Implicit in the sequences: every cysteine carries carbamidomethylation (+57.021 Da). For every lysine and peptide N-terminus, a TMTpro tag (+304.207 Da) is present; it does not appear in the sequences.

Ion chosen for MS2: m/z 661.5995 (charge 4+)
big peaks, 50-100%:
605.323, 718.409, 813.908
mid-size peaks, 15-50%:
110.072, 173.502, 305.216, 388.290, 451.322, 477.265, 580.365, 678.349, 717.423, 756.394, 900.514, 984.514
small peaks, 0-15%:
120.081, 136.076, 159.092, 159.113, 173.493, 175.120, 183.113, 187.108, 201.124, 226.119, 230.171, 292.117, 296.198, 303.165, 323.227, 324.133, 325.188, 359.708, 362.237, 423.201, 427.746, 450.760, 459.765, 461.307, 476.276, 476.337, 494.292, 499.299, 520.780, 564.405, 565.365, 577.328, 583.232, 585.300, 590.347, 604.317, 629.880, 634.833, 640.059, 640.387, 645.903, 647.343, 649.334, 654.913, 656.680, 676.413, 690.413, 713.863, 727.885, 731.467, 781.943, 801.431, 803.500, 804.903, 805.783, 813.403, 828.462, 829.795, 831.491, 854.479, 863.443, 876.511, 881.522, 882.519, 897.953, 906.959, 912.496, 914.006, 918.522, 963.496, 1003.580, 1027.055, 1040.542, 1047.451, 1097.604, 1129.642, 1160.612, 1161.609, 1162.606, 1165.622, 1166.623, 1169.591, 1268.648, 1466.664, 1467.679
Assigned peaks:
* 451.322 = y1
* 580.365 = y2
* 717.423 = y3
* 854.479 = y4
* 427.746 = y4²⁺
* 1040.542 = y6
* 520.780 = y6²⁺
* 1169.591 = y7
* 585.300 = y7²⁺
* 1268.648 = y8
* 634.833 = y8²⁺
* 678.349 = y9²⁺
* 727.885 = y10²⁺
* 756.394 = y11²⁺
* 813.908 = y12²⁺
* 863.443 = y13²⁺
* 906.959 = y14²⁺
* 963.496 = y15²⁺
* 362.237 = b1
* 477.265 = b2
* 605.323 = b3
* 718.409 = b4
* 831.491 = b5
* 918.522 = b6
* 804.903 = y12-H2O²⁺
* 897.953 = y14-H2O²⁺
* 900.514 = b6-H2O
* 577.328 = a3
* 690.413 = a4
* 803.500 = a5
* 159.113 = int. SV-CO
* 183.113 = int. LS-H2O
* 187.108 = int. SV
* 201.124 = int. LS
* 324.133 = int. GEH
* 110.072 = immonium H
* 305.216 = tag ion
Suggested sequence: GDQLLSVN(+0.98)GVSVEGEHHEK (secure)
Explained intensity: 57%
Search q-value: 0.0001

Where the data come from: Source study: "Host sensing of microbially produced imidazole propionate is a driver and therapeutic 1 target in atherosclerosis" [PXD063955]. Derived from Mus musculus. Peptides were generated by digestion with trypsin. Data were collected with HCD fragmentation on Orbitrap Fusion.